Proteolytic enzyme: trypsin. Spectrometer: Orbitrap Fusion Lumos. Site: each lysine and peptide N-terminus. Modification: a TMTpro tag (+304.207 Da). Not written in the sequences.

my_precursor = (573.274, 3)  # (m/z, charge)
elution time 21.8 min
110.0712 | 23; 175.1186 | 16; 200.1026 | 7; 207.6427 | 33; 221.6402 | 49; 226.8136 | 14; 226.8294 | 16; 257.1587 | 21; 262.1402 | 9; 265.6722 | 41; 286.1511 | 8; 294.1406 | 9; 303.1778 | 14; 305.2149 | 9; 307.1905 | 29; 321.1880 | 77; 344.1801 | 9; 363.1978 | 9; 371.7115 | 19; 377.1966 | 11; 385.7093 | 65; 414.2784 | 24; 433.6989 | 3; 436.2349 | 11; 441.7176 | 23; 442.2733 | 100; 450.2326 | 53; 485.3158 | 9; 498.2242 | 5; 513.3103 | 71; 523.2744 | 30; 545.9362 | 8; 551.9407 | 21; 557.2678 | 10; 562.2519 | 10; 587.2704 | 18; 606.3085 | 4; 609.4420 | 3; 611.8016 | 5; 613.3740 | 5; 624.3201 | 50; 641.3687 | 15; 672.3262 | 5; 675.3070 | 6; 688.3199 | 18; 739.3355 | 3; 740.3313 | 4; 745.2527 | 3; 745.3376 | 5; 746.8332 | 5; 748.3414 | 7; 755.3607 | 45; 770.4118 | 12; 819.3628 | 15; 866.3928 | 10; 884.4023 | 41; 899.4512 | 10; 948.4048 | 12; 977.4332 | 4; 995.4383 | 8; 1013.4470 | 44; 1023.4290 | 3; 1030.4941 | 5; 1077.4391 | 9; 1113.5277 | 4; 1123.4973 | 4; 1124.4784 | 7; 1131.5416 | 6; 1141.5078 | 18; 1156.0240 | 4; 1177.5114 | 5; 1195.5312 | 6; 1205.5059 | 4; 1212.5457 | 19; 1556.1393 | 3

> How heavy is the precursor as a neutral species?
1716.800 Da = 3 × (m/z − 1.00728).

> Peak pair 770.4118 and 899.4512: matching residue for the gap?
Spacing 129.0394 -> glutamate (E), residue mass 129.0426.

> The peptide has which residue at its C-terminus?
Arginine, written R.

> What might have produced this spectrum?
HAQEEMTHM[+15.9949]QR
Chance of being right: 0.99

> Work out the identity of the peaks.
mz,ion
110.0712,immonium H
175.1186,y1
200.1026,int AQ
221.6402,b1++
257.1587,b2++
262.1402,y4-CH4SO++
286.1511,y2-NH3
294.1406,y4++
303.1778,y2
305.2149,tag ion
321.1880,b3++
377.1966,b4-NH3++
385.7093,b4++
414.2784,a1
441.7176,b5-NH3++
442.2733,b1
450.2326,b5++
485.3158,a2
513.3103,b2
523.2744,y4-CH4SO
551.9407,precursor-CH4SO+++
557.2678,b7-H2O++
587.2704,y4
613.3740,a3
624.3201,y5-CH4SO
641.3687,b3
688.3199,y5
755.3607,y6-CH4SO
770.4118,b4
819.3628,y6
884.4023,y7-CH4SO
899.4512,b5
948.4048,y7
1013.4470,y8-CH4SO
1030.4941,b6
1077.4391,y8
1113.5277,b7-H2O
1131.5416,b7
1141.5078,y9-CH4SO
1205.5059,y9
1212.5457,y10-CH4SO